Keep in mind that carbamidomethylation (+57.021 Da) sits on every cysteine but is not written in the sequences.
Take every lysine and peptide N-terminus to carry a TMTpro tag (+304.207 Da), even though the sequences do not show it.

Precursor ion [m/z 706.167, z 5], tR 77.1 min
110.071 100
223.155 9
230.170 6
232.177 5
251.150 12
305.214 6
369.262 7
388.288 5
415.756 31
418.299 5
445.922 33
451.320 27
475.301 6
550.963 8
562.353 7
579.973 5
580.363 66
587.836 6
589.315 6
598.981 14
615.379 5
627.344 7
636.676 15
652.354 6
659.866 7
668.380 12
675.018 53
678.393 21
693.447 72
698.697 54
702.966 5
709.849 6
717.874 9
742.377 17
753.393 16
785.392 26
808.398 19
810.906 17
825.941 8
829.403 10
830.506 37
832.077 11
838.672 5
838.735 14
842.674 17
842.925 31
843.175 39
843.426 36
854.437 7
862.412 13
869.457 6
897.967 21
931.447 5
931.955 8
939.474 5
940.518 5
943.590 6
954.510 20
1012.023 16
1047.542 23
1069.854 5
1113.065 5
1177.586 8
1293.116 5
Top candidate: KPDRDDWESGLNAMECALHLEK
Confidence: 90%
Chemical formula: C134[13C]21H247N35[15N]6O47S2 | Monoisotopic mass: 3525.8166 Da | Cleavages seen: 16 of 21 | Protein match: Ferritin heavy chain (Fth1, P09528) | Stretches of unproven order: P2-D3, R4-D6, W7-E8, C16-A17
Explained peaks:
110.071 100 immonium H
223.155 9 LH-CO internal
230.170 6 ?
232.177 5 ?
251.150 12 LH internal
305.214 6 whole tag
369.262 7 b1(2+)
388.288 5 ?
415.756 31 y4(2+)
418.299 5 ?
445.922 33 b6(3+)
451.320 27 y1
475.301 6 b3(2+)
550.963 8 b8(3+)
562.353 7 y2-H2O
579.973 5 b9(3+)
580.363 66 y2
587.836 6 y7(2+)
589.315 6 ?
598.981 14 b10(3+)
615.379 5 ?
627.344 7 ?
636.676 15 b11(3+)
652.354 6 y8(2+)
659.866 7 b6-NH3(2+)
668.380 12 b6(2+)
675.018 53 ?
678.393 21 ?
693.447 72 y3
698.697 54 ?
702.966 5 ?
709.849 6 ?
717.874 9 y9(2+)
742.377 17 ?
753.393 16 y10(2+)
785.392 26 ?
808.398 19 ?
810.906 17 ?
825.941 8 b8(2+)
829.403 10 ?
830.506 37 y4
832.077 11 ?
838.672 5 ?
838.735 14 ?
842.674 17 ?
842.925 31 ?
843.175 39 ?
843.426 36 ?
854.437 7 ?
862.412 13 ?
869.457 6 b9(2+)
897.967 21 b10(2+)
931.447 5 ?
931.955 8 ?
939.474 5 ?
940.518 5 ?
943.590 6 y5
954.510 20 b11(2+)
1012.023 16 ?
1047.542 23 ?
1069.854 5 ?
1113.065 5 ?
1177.586 8 ?
1293.116 5 ?

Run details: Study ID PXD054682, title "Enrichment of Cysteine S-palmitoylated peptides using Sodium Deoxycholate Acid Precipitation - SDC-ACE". The study covers Acyrthosiphon pisum and Mus musculus. Peptides were produced with trypsin as the protease. The experiment used HCD for fragmentation.